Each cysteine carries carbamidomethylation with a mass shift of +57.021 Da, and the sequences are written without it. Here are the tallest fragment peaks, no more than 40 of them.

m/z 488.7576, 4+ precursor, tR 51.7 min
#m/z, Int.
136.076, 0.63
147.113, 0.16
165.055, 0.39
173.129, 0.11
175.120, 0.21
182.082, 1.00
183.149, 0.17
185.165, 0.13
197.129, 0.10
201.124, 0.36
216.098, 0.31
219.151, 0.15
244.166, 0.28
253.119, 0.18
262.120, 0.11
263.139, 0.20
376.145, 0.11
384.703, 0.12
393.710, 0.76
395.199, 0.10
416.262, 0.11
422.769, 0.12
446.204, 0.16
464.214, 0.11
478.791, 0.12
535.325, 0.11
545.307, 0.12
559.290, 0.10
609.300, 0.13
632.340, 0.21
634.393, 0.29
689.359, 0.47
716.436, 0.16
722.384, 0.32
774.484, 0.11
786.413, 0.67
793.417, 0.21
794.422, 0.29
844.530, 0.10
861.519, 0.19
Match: SKELDNFCNPIVYKPK [likely, 80%]
Neutral mass: 1951.001 Da
Assigned peaks:
  147.113 y1+
  244.166 y2+
  535.325 y4+
  634.393 y5+
  844.530 y7+
  422.769 y7++
  136.076 Y immonium

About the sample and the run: Taxonomy: Mus musculus. Recorded for this sample: material: brain tryptic digest; dose: 100 ng peptide injected. Proteolysis was carried out with trypsin. Acquisition: HCD on Q Exactive.